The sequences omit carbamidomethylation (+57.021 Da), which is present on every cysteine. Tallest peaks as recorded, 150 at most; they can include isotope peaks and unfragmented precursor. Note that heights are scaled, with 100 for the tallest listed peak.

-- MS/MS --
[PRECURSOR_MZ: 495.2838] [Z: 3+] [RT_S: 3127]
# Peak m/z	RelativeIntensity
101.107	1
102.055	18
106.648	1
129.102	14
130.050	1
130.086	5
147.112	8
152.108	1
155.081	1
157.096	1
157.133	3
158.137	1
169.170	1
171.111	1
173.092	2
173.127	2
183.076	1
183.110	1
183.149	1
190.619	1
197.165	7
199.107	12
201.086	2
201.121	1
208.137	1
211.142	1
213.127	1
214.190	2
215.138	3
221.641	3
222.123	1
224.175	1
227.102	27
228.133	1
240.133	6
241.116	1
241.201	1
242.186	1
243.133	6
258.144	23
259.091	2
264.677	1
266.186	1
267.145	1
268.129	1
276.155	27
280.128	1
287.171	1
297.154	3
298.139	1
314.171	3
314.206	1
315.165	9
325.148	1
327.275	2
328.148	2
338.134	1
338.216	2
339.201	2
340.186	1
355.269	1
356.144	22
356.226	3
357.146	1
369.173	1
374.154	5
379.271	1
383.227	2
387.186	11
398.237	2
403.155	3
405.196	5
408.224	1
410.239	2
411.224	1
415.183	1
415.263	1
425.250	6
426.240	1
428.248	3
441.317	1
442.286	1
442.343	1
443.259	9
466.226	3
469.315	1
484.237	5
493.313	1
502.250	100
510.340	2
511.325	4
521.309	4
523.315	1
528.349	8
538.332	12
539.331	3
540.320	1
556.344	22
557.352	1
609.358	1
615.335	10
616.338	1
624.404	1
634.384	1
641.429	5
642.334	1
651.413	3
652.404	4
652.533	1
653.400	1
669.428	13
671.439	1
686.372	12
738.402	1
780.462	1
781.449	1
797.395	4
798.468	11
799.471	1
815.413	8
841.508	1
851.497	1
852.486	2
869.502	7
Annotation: 101.11 [a1+]; 102.06 [immonium E]; 129.10 [y1-H2O+]; 130.09 [y1-NH3+]; 147.11 [y1+]; 173.09 [EA-CO internal]; 173.13 [SL-CO internal]; 183.08 [EA-H2O internal]; 183.11 [SL-H2O internal]; 183.15 [LP-CO internal]; 199.11 [PE-CO internal]; 201.09 [EA internal]; 201.12 [SL internal]; 211.14 [LP internal]; 213.13 [b4-H2O++]; 214.19 [a2+]; 215.14 [LE-CO internal]; 224.18 [b2-H2O+]; 227.10 [PE internal]; 228.13 [LN internal]; 242.19 [b2+]; 243.13 [LE internal]; 258.14 [y2-H2O+]; 259.09 [EE internal]; 276.16 [y2+]; 297.15 [LNS-H2O internal]; 314.17 [LEA internal]; 314.21 [SLL internal]; 315.17 [LNS internal]; 338.13 [PEE-H2O internal]; 338.22 [b3-H2O+]; 339.20 [b3-NH3+]; 340.19 [LPE internal]; 356.14 [PEE internal]; 356.23 [b3+]; 357.15 [PEE internal 13C]; 387.19 [y3-H2O+]; 405.20 [y3+]; 411.22 [EALP internal]; 415.26 [a4+]; 425.25 [b4-H2O+]; 428.25 [LNSL internal]; 443.26 [b4+]; 484.24 [y4-H2O+]; 502.25 [y4+]; 528.35 [a5+]; 538.33 [b5-H2O+]; 539.33 [b5-H2O+ 13C]; 540.32 [b10++]; 556.34 [b5+]; 557.35 [b5+ 13C]; 615.34 [y5+]; 616.34 [y5+ 13C]; 641.43 [a6+]; 651.41 [b6-H2O+]; 652.40 [b6-NH3+]; 669.43 [b6+]; 686.37 [y6+]; 780.46 [b7-H2O+]; 781.45 [b7-NH3+]; 797.40 [y7-H2O+]; 798.47 [b7+]; 799.47 [b7+ 13C]; 815.41 [y7+]; 841.51 [a8+]; 851.50 [b8-H2O+]; 852.49 [b8-NH3+]; 869.50 [b8+]
Top hit: KLNSLLEALPEEK - 0.99
Elemental formula: C66H114N16O22; Calculated monoisotopic mass: 1482.8294 Da; Mass error: +0.1 ppm; Intensity explained: 86%; Protein: Benzoyl-CoA reductase, subunit C (HMPREF9195_01437, A0AA87NRR8); Position in protein: 217-229; Neutral mass: 1482.830 Da; Stretches of unproven order: K1-L2

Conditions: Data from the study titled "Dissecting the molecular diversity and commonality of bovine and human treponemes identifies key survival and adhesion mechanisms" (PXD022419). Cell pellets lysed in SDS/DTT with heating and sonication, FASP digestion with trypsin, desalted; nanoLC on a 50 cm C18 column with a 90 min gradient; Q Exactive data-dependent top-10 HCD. Sample conditions: material: cell pellet. Enzyme: trypsin. Spectra were acquired on Q Exactive.